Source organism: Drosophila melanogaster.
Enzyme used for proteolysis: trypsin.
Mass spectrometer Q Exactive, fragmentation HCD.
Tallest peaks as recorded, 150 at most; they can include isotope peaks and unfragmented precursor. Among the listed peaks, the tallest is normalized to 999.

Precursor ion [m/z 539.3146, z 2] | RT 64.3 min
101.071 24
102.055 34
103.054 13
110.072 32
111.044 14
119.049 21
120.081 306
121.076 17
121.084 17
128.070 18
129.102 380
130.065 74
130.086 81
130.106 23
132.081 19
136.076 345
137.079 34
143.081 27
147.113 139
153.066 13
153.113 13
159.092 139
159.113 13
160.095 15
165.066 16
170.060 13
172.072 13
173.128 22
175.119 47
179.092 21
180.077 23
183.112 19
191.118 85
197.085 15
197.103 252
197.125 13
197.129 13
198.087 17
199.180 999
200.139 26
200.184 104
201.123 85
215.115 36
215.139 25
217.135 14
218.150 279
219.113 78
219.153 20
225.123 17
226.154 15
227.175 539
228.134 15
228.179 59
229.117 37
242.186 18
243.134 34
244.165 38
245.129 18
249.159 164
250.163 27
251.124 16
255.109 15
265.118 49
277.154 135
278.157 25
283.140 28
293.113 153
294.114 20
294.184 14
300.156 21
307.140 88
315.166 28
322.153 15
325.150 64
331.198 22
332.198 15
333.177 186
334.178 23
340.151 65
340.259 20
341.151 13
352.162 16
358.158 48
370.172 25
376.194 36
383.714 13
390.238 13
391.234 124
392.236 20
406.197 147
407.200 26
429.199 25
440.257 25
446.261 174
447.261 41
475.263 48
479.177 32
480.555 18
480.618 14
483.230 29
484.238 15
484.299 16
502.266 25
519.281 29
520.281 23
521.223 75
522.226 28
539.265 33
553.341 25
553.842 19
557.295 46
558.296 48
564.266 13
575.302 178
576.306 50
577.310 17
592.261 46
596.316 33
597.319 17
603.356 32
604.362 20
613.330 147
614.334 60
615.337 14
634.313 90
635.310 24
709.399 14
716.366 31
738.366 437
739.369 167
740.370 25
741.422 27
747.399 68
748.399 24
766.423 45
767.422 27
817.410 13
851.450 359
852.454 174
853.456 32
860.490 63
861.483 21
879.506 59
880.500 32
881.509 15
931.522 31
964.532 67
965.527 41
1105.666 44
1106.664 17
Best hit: LLIYELDAK (confidence 99%)
Monoisotopic mass: 1076.6118 Da; Precursor error: +2.7 ppm; Source protein: BcDNA.LD23634 (BcDNA.LD23634, Q9V3Y5); Protein's organism: Drosophila melanogaster; Measured neutral mass: 1076.615 Da
Peak labels: y1 = 147.113, y2 = 218.150, y3 = 333.177, y4 = 446.261, y5 = 575.302, y6 = 738.366, y7 = 851.450, y8 = 964.532, b2 = 227.175, b3 = 340.259, y1-H2O = 129.102, y1-NH3 = 130.086, y2-H2O = 200.139, y2-NH3 = 201.123, y3-H2O = 315.166, y5-H2O = 557.295, a2 = 199.180, int EL-CO = 215.139, int EL-H2O = 225.123, int LD = 229.117, int EL = 243.134, int IY-CO = 249.159, int YE-CO = 265.118, int IY = 277.154, int YE = 293.113, int LDA = 300.156, int ELD-H2O = 340.151, int ELD = 358.158, int LIY = 390.238, int IYE = 406.197, int ELDA = 429.199, int LIYE = 519.281, int YELD = 521.223, imm E = 102.055, imm Y = 136.076, y1-H2O isotope = 130.106, imm Y isotope = 137.079, a2 isotope = 200.184, y2 isotope = 219.153, b2 isotope = 228.179, int IY-CO isotope = 250.163, int IY isotope = 278.157, int YE isotope = 294.114, y3 isotope = 334.178, int ELD-H2O isotope = 341.151, int IYE isotope = 407.200, y4 isotope = 447.261, int YELD isotope = 522.226, y5 isotope = 576.306, y5 2nd isotope = 577.310, y6 isotope = 739.369, y6 2nd isotope = 740.370, y7 isotope = 852.454, y7 2nd isotope = 853.456